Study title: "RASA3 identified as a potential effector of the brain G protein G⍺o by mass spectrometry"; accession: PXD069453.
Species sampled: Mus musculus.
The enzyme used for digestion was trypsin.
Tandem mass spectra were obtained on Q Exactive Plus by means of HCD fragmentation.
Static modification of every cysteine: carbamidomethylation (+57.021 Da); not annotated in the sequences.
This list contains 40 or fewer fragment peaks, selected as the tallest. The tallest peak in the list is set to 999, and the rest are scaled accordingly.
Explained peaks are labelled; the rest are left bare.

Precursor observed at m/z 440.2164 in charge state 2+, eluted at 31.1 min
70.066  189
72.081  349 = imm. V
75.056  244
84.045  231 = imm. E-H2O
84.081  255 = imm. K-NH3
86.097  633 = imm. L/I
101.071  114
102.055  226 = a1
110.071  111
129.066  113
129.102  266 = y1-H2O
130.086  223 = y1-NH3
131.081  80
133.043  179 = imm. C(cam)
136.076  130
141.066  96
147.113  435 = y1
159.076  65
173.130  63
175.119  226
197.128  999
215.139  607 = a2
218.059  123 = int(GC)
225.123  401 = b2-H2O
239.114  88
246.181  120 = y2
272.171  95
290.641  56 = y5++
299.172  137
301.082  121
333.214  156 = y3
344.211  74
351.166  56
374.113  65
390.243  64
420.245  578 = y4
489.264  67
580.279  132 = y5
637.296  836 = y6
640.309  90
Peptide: ELGCSSVK (secure)
Precursor error: +1.7 ppm
Bonds covered: 6 of 7
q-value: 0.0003